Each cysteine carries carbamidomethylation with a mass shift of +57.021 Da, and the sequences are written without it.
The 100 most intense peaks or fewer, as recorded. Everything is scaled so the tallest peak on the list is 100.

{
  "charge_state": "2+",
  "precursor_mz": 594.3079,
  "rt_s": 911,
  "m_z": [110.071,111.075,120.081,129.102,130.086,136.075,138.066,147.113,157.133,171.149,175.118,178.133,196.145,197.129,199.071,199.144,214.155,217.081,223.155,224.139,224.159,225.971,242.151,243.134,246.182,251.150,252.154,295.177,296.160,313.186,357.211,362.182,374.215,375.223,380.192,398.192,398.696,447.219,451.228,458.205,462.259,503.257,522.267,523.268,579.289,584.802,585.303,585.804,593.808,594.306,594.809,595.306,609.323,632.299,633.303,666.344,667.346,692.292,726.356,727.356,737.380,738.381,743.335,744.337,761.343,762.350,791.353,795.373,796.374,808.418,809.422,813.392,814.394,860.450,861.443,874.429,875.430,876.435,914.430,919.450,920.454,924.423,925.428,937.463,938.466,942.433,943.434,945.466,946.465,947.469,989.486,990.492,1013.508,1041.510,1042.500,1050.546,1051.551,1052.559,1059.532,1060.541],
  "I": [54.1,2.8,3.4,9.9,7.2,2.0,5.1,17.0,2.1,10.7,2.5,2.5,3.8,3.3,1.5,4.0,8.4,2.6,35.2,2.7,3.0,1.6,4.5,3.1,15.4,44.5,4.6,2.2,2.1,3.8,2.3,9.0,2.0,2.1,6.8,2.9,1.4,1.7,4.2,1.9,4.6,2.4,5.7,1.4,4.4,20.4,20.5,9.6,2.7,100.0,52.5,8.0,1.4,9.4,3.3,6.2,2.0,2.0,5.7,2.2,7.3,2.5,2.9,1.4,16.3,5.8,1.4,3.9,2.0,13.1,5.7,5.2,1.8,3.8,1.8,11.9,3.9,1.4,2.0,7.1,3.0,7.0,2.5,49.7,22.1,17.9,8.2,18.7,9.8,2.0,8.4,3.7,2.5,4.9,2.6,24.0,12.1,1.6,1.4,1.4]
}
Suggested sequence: HLEAAGFSEVK
Certainty: 99%
Other candidates: nothing close
Calculated monoisotopic mass: 1186.5982 Da | Precursor mass error: +2.5 ppm | Backbone bonds with an ion: 10 of 10 | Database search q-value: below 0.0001 | Observed mass: 1186.601 Da | Order taken from the database: none
What each peak is:
- immonium H, 110.071
- immonium H iso1, 111.075
- immonium F, 120.081
- y1-H2O, 129.102
- y1-NH3, 130.086
- y1, 147.113
- int SE-H2O, 199.071
- int SE, 217.081
- a2, 223.155
- a2 iso1, 224.159
- int LE, 243.134
- y2, 246.182
- b2, 251.150
- b2 iso1, 252.154
- y5-H2O^2, 296.160
- y3-H2O, 357.211
- b3-H2O, 362.182
- y3, 375.223
- b3, 380.192
- b8-H2O^2, 398.192
- b8-H2O^2 iso1, 398.696
- b4, 451.228
- y4, 462.259
- b5, 522.267
- b5 iso1, 523.268
- b6, 579.289
- precursor-H2O^2, 585.303
- precursor-H2O^2 iso1, 585.804
- precursor^2, 594.306
- precursor^2 iso1, 594.809
- precursor^2 iso2, 595.306
- y5, 609.323
- y6, 666.344
- y6 iso1, 667.346
- b7, 726.356
- b7 iso1, 727.356
- y7, 737.380
- y7 iso1, 738.381
- b8-H2O, 795.373
- b8-H2O iso1, 796.374
- y8, 808.418
- y8 iso1, 809.422
- b8, 813.392
- b8 iso1, 814.394
- a9, 914.430
- y9-H2O, 919.450
- y9-H2O iso1, 920.454
- b9-H2O, 924.423
- b9-H2O iso1, 925.428
- y9, 937.463
- y9 iso1, 938.466
- b9, 942.433
- b9 iso1, 943.434
- a10, 1013.508
- b10, 1041.510
- y10, 1050.546
- y10 iso1, 1051.551
- y10 iso2, 1052.559

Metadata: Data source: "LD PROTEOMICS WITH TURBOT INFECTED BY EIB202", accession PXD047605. Sample organism: Scophthalmus maximus. Conditions of this sample: material: liver lipid droplets; time: 48 hours post-injection; treatment: PBS injection (control). The peptides result from digestion with trypsin. Mass spectrometer Q Exactive HF, fragmentation HCD.